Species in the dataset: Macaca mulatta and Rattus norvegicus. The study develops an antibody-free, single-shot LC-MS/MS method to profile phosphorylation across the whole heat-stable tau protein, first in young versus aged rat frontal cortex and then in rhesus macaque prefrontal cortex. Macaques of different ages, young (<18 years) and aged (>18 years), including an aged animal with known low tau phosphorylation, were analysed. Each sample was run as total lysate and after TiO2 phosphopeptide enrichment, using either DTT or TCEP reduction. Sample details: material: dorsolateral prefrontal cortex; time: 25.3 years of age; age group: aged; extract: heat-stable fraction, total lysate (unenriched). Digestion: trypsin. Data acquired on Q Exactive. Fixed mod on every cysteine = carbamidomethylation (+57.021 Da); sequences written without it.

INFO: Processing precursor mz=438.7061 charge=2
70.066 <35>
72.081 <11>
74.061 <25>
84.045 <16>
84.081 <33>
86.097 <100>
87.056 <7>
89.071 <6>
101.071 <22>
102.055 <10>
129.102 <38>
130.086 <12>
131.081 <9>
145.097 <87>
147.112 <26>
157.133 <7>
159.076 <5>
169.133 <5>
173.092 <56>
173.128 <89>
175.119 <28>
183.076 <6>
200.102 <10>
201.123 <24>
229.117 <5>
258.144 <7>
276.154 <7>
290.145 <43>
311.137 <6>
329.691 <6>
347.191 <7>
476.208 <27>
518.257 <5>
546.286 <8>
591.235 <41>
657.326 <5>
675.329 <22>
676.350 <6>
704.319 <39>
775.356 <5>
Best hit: TALDADDR, secure, 99%
Modified residues: none; Intensity explained: 53%; Neutral mass: 875.398 Da; Order taken from the database: A5-D6
Labelled peaks: 175.119 is y1; 290.145 is y2; 476.208 is y4; 591.235 is y5; 704.319 is y6; 775.356 is y7; 173.092 is b2; 74.061 is a1; 145.097 is a2; 201.123 is internal LD-CO; 229.117 is internal LD; 86.097 is imm. L/I